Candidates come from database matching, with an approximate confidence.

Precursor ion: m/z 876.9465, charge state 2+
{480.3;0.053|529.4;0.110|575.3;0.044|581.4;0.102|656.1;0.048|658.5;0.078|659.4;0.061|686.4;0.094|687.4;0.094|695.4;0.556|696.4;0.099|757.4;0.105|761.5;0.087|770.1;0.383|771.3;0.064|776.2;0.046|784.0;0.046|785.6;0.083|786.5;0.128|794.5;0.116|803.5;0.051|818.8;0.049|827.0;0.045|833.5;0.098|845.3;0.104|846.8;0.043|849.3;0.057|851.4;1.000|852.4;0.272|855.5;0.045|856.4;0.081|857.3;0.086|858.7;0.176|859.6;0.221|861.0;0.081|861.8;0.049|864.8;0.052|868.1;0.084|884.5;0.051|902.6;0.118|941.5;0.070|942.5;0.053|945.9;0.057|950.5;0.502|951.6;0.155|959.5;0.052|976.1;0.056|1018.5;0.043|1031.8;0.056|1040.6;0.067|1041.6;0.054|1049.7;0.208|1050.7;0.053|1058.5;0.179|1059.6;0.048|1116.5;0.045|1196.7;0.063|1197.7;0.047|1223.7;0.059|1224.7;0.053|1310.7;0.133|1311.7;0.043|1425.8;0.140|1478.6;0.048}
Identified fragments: 480.3: y4+ | 529.4: a5+ | 581.4: y5+ | 656.1: y12++ | 686.4: b6-H2O+ | 695.4: y6+ | 696.4: y6+ isotope | 770.1: y14++ | 785.6: b7-H2O+ | 786.5: b7-NH3+ | 794.5: y7+ | 803.5: b7+ | 833.5: y8-H2O+ | 851.4: y8+ | 852.4: y8+ isotope | 868.1: precursor-H2O++ | 884.5: b8-H2O+ | 902.6: b8+ | 941.5: b9-H2O+ | 950.5: y9+ | 951.6: y9+ isotope | 959.5: b9+ | 1040.6: b10-H2O+ | 1049.7: y10+ | 1050.7: y10+ isotope | 1058.5: b10+ | 1059.6: b10+ isotope | 1196.7: y11+ | 1197.7: y11+ isotope | 1310.7: y12+ | 1311.7: y12+ isotope | 1425.8: y13+
Sequences that fit:
  TLLDNM[Oxidation]VVGVNTGFEK - confident, 99%
Modifications: oxidation on M6 | Elemental formula: C76H125N19O26S | Calculated mass: 1751.8764 Da | Matched intensity: 70% | Cleavages seen: 11 of 15 | From protein: Large ribosomal subunit protein uL6 (rplF, Q18CH5) | Location: 71-86 | Organism: Clostridioides difficile | Measured neutral mass: 1751.878 Da

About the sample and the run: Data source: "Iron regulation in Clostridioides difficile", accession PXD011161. The sample comes from Clostridioides difficile 050-P50-2011. The sample: material: cells (cytoplasmic proteome); genotype: wild type; treatment: high iron; dose: 15 µM iron; time: exponential growth phase; medium: Clostridium difficile minimal medium (CDMM). Proteolytic enzyme: trypsin. Instrument: LTQ Orbitrap Elite (fragmentation by CID). MS2 resolution: low (0.5 m/z tolerance).